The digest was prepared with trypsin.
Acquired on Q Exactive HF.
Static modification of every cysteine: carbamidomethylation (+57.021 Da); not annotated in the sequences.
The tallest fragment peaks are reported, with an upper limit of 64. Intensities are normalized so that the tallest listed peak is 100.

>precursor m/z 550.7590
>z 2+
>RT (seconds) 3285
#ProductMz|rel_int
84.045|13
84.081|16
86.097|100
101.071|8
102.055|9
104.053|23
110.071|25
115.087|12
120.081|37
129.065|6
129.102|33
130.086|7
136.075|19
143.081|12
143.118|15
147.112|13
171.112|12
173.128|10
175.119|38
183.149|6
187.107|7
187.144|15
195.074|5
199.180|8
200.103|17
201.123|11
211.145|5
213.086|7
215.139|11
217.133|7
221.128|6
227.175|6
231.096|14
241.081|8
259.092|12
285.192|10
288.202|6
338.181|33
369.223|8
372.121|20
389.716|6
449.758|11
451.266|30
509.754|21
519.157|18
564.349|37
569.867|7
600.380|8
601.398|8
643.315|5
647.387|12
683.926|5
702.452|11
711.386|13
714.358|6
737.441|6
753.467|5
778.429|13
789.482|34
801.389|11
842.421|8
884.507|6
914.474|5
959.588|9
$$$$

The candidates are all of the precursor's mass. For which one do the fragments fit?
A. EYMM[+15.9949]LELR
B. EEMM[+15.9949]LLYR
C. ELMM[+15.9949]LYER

Option B.

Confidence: almost certain
Matched peaks:
y1	175.119
y2	338.181
y3	451.266
y4	564.349
y5	711.386
y6	842.421
b2	259.092
y5-64	647.387
y6-64	778.429
b2-18	241.081
b3-18	372.121
b4-18	519.157
a1	102.055
a2	231.096
internal LL-28	199.180
internal LL	227.175
immonium E-18	84.045
immonium L/I	86.097
immonium M	104.053
immonium Y	136.075
Probably mixed in: AAGLSTTIVIR, charge 2, m/z 551.34; its peaks: b2 143.081, b3 200.103, y2 288.202, y5 601.398, y6 702.452, y7 789.482, y9 959.588